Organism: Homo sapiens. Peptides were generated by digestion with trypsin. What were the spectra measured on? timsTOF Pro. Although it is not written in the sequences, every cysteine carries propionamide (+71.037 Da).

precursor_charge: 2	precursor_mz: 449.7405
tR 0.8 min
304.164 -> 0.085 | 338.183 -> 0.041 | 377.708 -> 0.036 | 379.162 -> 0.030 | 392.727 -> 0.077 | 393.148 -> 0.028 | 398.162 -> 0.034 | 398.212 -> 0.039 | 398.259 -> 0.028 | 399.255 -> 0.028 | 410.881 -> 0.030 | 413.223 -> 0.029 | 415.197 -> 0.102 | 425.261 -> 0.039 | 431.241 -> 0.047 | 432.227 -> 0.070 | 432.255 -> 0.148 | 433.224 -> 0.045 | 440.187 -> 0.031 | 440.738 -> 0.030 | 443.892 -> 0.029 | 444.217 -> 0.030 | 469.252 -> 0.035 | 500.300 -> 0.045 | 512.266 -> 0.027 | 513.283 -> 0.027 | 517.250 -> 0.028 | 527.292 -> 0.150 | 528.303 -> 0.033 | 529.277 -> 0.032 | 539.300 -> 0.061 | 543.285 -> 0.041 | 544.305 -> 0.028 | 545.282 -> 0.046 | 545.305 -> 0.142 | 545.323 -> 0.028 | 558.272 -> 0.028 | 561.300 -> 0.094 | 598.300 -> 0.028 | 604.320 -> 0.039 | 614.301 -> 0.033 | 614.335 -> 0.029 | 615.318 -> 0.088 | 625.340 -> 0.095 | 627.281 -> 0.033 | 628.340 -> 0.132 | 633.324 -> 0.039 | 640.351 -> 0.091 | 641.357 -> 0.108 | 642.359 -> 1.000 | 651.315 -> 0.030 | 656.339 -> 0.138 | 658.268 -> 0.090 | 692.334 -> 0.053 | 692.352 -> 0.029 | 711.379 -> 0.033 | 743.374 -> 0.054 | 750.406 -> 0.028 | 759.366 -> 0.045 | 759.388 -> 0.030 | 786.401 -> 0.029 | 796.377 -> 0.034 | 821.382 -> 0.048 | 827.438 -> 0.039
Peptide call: AGQPLQER (prob. 0.99)
Mods: none | Molecular formula: C37H63N13O13 | Protein: Apolipoprotein E (APOE, P02649) | Position in protein: 217-224 | Protein's organism: Homo sapiens | Observed mass: 897.466 Da | Residues the ladder does not order: G2-Q3, E7-R8
Peak identities: 642.359: y5; 527.292: y4-H2O; 545.305: y4; 415.197: y3-NH3; 625.340: y5-NH3; 304.164: y2; 432.227: y3; 827.438: y7; 440.738: prec-H2O(2+)